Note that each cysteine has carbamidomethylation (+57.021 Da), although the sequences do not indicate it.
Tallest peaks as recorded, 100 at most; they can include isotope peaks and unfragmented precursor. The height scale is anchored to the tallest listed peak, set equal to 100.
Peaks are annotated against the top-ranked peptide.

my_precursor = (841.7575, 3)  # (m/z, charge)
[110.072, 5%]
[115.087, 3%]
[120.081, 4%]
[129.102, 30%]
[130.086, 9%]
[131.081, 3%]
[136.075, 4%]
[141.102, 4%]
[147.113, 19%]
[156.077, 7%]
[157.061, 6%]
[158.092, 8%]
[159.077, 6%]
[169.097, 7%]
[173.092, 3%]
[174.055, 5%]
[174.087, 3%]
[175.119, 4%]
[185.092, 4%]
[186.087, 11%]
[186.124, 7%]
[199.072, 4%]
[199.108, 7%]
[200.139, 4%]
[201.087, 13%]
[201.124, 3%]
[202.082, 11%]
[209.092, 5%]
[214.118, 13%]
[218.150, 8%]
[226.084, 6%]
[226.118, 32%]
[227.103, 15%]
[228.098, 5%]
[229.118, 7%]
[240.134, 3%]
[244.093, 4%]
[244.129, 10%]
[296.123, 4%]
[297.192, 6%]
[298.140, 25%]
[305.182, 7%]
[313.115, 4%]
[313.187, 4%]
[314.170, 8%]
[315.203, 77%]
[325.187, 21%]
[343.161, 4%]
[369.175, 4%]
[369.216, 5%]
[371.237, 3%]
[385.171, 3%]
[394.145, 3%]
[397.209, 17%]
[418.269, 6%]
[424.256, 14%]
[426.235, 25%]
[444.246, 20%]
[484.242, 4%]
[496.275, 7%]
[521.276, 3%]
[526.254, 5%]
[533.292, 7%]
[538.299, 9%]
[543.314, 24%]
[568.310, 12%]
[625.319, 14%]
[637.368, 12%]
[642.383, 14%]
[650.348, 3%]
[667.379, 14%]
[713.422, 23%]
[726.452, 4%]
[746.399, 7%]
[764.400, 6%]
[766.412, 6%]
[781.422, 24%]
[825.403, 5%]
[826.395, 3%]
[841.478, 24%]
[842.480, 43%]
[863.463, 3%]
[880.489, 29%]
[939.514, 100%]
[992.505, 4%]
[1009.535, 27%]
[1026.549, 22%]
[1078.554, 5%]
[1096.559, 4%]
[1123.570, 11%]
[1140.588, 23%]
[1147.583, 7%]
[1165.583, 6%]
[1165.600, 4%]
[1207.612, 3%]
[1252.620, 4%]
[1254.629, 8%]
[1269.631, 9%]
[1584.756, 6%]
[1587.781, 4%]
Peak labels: 939.514 y9, 315.203 y3, 226.118 b2-H2O, 129.102 y1-H2O, 880.489 b8, 1009.535 b9, 426.235 y4-H2O, 298.140 int PEA, 781.422 b7, 543.314 y5, 713.422 y7, 1140.588 y11, 1026.549 y10, 325.187 b6-H2O 2+, 444.246 y4, 147.113 y1, 397.209 int PEAV, 227.103 b2-NH3, 642.383 y6, 667.379 b6, 424.256 int PQVV, 625.319 int PEAVVE, 201.087 int AE, 214.118 int VN, 637.368 int PQVVNV, 568.310 b5, 1123.570 y11-NH3, 202.082 int NS, 244.129 b2, 538.299 int PQVVN, 1269.631 y12, 130.086 y1-NH3, 218.150 y2, 1254.629 b12, 229.118 int VE, 496.275 int PEAVV, 186.124 int VN-CO, 169.097 int PA, 1584.756 b15, 1165.583 b11-H2O, 297.192 y3-H2O, 226.084 int EN-H2O, 159.077 int SA, 764.400 b7-NH3, 1078.554 b10-H2O, 343.161 int NVE, 992.505 b9-NH3, 1096.559 b10, 244.093 int EN, 141.102 int PA-CO, 185.092 int SP, 313.187 a3, 200.139 y2-H2O, 385.171 int SPEA, 173.092 int AE-CO, 650.348 b6-NH3, 174.087 int NS-CO, 201.124 y2-NH3, 131.081 int SA-CO, 863.463 b8-NH3
Best hit: DKPQVVNVESSAENSPEAVVEPAK
Estimated probability: 99%
Runners-up: n/a
PTMs: none | Formula: C107H175N29O41 | Theoretical neutral mass: 2522.2500 Da | Mass error: +0.3 ppm | Matched intensity: 77% | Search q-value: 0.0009 | Neutral mass: 2522.251 Da | Residues the ladder does not order: D1-K2, P3-V5, S11-A12, P16-E17

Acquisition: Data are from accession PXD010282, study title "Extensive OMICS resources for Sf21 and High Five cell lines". The study covers Spodoptera frugiperda and Trichoplusia ni. Experimental condition: strain: Sf21; material: cells; extract: tryptic peptides, high pH reversed-phase prefractionated; method: MaxQuant Andromeda peak list, HCD FTMS. The digesting enzyme was trypsin. The software merged each recognised isotope cluster into one peak at charge 1.